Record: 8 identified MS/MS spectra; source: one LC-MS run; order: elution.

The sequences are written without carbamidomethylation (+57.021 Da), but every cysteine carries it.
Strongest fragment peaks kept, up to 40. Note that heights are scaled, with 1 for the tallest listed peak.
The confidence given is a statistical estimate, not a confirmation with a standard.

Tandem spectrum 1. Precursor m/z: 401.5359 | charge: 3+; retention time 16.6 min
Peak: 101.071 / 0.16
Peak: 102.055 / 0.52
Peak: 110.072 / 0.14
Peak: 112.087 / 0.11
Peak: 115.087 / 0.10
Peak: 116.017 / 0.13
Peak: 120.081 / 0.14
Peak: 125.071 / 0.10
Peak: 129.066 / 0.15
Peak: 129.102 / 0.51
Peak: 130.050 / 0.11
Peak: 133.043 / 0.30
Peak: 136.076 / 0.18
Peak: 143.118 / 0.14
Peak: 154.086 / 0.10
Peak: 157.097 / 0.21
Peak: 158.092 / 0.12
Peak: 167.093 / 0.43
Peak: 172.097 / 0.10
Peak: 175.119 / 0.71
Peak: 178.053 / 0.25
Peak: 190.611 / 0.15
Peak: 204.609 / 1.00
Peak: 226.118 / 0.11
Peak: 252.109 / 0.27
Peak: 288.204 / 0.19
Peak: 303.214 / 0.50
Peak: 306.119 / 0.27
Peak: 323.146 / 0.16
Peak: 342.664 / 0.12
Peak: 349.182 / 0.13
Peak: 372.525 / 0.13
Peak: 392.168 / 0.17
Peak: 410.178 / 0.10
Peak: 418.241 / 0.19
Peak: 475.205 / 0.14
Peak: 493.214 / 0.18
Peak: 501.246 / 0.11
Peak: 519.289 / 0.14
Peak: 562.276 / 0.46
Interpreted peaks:
- y(1) +R, 175.12
- y(2) +K, 303.21
- y(3) +D, 418.24
- y(9)+++, 372.53
- y(1)-NH3, 158.09
- y(8)-NH3++, 501.25
- a(2), 157.10
- imm(Q), 101.07
- imm(R-NH3), 112.09
- imm(C(cam)), 133.04
Match: SPQQCAIDKR - fairly confident

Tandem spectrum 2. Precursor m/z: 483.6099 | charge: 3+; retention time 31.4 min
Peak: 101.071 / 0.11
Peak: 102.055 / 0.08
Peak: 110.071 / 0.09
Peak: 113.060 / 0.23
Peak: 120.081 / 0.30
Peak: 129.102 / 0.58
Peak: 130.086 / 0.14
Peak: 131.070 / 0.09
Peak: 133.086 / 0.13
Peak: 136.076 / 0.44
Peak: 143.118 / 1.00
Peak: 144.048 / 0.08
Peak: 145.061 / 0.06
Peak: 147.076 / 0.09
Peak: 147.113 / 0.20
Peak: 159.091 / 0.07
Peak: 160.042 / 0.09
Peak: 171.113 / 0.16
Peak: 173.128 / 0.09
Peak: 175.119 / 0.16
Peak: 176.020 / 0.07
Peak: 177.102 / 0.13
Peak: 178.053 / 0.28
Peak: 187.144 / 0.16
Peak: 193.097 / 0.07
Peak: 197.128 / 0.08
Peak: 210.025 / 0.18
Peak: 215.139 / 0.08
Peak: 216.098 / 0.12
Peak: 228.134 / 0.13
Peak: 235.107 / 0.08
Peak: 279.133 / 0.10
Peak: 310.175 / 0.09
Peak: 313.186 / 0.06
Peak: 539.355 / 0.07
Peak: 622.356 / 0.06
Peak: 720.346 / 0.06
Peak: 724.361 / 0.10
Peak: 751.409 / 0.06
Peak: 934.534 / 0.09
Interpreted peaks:
- y(1) +K, 147.11
- y(2) +Y, 310.18
- y(5) +AQL, 622.36
- y(8) +AQL, 934.53
- b(2) +GI, 171.11
- y(1)-H2O, 129.10
- y(1)-NH3, 130.09
- y(2)-NH3++, 147.08
- a(2), 143.12
- int(AQL), 313.19
- imm(Q), 101.07
- imm(Y), 136.08
Match: GITDKAQLAQLYK - fairly confident

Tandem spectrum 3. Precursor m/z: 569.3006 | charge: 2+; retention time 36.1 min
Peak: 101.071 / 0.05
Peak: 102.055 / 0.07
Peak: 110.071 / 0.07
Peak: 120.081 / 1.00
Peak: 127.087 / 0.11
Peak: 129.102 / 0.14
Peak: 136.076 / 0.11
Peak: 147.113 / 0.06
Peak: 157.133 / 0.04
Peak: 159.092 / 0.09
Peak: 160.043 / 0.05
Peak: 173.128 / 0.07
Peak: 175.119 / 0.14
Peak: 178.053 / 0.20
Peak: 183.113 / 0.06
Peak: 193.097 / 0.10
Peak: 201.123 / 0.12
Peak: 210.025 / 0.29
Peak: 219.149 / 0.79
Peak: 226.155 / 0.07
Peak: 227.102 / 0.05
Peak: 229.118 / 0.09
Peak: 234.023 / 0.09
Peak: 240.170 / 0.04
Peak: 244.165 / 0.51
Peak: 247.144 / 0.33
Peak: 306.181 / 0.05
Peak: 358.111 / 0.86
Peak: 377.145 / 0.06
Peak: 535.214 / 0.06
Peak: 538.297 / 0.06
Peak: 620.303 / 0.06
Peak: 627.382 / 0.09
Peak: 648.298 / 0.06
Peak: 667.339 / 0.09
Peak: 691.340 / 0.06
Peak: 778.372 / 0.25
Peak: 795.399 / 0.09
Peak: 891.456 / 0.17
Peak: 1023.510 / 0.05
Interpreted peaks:
- y(1) +K, 147.11
- y(2) +P, 244.17
- y(5) +FND, 620.30
- y(6) +A, 691.34
- y(7) +S, 778.37
- y(8) +I, 891.46
- b(2) +FV, 247.14
- y(1)-H2O, 129.10
- y(2)-H2O, 226.16
- a(2), 219.15
- int(IS-CO), 173.13
- int(IS-H2O), 183.11
- int(IS), 201.12
- int(FND), 377.15
- imm(F), 120.08
Match: FVISAFNDPK - confident

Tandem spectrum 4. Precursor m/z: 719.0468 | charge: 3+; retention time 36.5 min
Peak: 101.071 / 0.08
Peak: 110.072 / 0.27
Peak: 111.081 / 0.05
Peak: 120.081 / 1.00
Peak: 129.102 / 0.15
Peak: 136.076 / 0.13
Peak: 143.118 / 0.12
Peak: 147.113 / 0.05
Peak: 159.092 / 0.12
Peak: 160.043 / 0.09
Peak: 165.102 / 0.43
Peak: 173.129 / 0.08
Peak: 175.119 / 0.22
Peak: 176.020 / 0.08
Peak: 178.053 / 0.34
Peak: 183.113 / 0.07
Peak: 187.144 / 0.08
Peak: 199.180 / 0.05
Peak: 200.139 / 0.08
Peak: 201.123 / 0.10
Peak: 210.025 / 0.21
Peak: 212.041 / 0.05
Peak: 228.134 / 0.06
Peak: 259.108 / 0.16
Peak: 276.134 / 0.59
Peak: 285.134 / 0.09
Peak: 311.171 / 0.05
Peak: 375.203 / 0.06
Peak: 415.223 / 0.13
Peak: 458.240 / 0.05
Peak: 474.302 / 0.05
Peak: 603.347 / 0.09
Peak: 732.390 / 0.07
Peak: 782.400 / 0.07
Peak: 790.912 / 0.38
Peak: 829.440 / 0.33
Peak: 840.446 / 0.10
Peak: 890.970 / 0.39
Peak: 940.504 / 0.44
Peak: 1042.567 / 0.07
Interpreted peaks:
- y(1) +R, 175.12
- y(4) +VTV, 474.30
- y(5) +E, 603.35
- y(6) +E, 732.39
- y(7) +P, 829.44
- y(7)++, 415.22
- y(13)++, 790.91
- y(14)++ +V, 840.45
- y(16)++ +VT, 940.50
- b(2) +FQ, 276.13
- b(3) +V, 375.20
- b(9), 1042.57
- y(13)-NH3++, 782.40
- b(2)-NH3, 259.11
- b(4)-H2O, 458.24
- int(VT-CO), 173.13
- int(VT-H2O), 183.11
- int(QV-CO), 200.14
- int(VT), 201.12
- int(QV), 228.13
- int(FH), 285.13
- imm(Q), 101.07
- imm(H), 110.07
- imm(F), 120.08
Match: FQVTVPVRDFHPEEVTVR - confident

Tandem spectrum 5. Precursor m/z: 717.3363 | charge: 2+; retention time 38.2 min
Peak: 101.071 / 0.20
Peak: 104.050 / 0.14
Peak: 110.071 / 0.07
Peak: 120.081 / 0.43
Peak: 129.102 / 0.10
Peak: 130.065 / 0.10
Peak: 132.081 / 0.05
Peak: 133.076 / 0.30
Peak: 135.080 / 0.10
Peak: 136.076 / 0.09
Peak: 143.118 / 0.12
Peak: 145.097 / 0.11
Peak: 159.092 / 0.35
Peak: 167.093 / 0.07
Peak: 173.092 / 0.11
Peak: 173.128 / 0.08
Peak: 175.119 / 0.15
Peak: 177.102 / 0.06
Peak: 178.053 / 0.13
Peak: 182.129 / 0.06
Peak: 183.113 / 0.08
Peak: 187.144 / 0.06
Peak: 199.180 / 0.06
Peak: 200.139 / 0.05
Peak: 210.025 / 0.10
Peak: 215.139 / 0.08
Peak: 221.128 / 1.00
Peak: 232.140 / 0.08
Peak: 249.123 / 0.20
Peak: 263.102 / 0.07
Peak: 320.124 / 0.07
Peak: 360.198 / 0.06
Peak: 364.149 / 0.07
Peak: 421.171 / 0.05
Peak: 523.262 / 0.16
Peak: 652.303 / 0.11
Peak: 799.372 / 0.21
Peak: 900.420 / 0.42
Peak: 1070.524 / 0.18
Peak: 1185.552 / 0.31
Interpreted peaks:
- y(1) +R, 175.12
- y(2) +G, 232.14
- y(3) +Q, 360.20
- y(4) +Y, 523.26
- y(5) +E, 652.30
- y(6) +F, 799.37
- y(7) +T, 900.42
- y(9) +GL, 1070.52
- y(10) +D, 1185.55
- b(2) +TF, 249.12
- b(3) +D, 364.15
- b(4) +G, 421.17
- a(2), 221.13
- int(LT-CO), 187.14
- int(LT), 215.14
- int(FD), 263.10
- int(FDG), 320.12
- imm(Q), 101.07
- imm(F), 120.08
- imm(Y), 136.08
Match: TFDGLTFEYQGR - confident

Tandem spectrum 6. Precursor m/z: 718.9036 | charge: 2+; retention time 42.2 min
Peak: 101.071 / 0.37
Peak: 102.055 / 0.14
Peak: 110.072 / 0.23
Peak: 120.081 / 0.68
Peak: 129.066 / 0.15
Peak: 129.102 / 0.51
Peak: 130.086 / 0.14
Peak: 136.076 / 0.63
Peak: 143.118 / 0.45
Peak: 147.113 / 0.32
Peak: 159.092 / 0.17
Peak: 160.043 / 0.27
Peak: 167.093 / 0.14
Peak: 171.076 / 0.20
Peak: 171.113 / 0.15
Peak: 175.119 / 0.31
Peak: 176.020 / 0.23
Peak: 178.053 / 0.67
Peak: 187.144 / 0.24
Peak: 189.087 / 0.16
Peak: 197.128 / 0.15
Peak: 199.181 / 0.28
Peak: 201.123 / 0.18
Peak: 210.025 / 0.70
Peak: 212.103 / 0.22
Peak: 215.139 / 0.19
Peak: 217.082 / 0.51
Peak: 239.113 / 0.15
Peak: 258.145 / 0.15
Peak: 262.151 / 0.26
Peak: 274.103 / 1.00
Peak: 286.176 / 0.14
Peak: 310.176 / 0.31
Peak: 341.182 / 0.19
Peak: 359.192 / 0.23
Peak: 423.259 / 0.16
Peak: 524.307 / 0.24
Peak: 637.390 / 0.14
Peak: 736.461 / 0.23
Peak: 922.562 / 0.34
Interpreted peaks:
- y(1) +K, 147.11
- y(2) +Y, 310.18
- y(3) +L, 423.26
- y(4) +T, 524.31
- y(5) +I, 637.39
- y(6) +V, 736.46
- y(8) +SV, 922.56
- b(2) +TD, 217.08
- b(3) +G, 274.10
- y(1)-H2O, 129.10
- y(1)-NH3, 130.09
- a(2), 189.09
- int(SVV), 286.18
- imm(Q), 101.07
- imm(Y), 136.08
Match: TDGLQSVVITLYK - confident

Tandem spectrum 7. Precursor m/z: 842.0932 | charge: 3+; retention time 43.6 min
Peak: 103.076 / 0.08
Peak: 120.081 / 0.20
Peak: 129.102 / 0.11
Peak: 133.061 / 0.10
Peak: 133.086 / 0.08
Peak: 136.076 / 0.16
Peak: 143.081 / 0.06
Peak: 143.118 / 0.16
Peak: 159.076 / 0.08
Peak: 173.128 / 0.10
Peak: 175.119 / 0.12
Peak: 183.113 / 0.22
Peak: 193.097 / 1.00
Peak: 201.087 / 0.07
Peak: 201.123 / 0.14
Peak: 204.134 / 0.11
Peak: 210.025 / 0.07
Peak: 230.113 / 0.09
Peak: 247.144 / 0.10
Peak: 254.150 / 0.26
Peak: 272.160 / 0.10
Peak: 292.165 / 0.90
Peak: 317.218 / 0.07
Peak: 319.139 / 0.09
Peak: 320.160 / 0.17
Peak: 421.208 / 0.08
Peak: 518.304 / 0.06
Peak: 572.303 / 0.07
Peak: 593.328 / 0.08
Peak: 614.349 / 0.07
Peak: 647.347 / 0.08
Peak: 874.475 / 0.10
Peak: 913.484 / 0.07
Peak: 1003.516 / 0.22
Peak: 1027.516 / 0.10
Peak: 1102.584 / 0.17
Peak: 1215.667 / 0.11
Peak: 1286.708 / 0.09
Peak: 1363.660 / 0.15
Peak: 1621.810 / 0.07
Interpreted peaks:
- y(1) +R, 175.12
- y(4) +TNK, 518.30
- y(5) +E, 647.35
- y(7) +NL, 874.48
- y(8) +E, 1003.52
- y(9) +V, 1102.58
- y(10) +L, 1215.67
- y(11) +A, 1286.71
- y(14) +GDY, 1621.81
- b(2) +LS, 201.12
- b(3) +A, 272.16
- b(2)-H2O, 183.11
- b(3)-H2O, 254.15
- a(2), 173.13
- int(SAA), 230.11
- int(GNF), 319.14
- imm(F), 120.08
- imm(Y), 136.08
Match: LSAAEGNFLGDYALVENLETNKR - confident

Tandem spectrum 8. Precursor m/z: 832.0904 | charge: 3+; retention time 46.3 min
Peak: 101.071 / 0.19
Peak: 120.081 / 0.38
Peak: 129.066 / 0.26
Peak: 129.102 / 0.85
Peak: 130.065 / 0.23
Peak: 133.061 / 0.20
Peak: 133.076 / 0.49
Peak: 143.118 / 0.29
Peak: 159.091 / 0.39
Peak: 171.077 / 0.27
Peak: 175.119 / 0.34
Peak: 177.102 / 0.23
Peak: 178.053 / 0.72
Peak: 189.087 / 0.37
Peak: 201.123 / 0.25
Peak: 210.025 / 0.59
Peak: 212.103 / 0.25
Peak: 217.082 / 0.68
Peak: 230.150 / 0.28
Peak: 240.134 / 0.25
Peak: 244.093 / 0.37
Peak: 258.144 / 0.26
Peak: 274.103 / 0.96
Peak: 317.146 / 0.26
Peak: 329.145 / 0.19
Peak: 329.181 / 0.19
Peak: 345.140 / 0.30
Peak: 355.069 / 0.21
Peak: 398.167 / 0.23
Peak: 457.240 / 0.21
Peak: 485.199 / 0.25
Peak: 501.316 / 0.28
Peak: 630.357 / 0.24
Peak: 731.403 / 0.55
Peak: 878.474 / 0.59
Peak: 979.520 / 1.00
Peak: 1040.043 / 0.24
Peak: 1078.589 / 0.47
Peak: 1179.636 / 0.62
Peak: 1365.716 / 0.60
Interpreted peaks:
- y(1) +R, 175.12
- y(4) +VNL, 501.32
- y(5) +E, 630.36
- y(6) +T, 731.40
- y(7) +F, 878.47
- y(8) +T, 979.52
- y(9) +V, 1078.59
- y(10) +T, 1179.64
- y(11) +W, 1365.72
- y(19)++, 1040.04
- b(2) +TD, 217.08
- b(3) +G, 274.10
- b(4) +A, 345.14
- b(5)-H2O, 398.17
- b(6)-H2O, 485.20
- a(2), 189.09
- a(4), 317.15
- int(GA-CO), 101.07
- int(GA), 129.07
- int(TV), 201.12
- int(EK-CO), 230.15
- int(EK-H2O), 240.13
- int(DGA), 244.09
- int(EK), 258.14
- int(AGAE), 329.15
- int(AEK), 329.18
- imm(F), 120.08
- imm(W), 159.09
Match: TDGAASAVAGAEKWTVTFTEVNLR - confident

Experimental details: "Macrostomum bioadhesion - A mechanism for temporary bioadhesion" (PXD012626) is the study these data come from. The sample originates from Macrostomum lignano. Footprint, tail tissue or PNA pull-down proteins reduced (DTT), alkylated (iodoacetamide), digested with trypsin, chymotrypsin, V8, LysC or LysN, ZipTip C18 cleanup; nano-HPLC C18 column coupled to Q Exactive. Conditions of this sample: strain: DV1; material: adhesive footprints. The peptides result from digestion with trypsin. The measurements used Q Exactive as the mass spectrometer and HCD for fragmentation.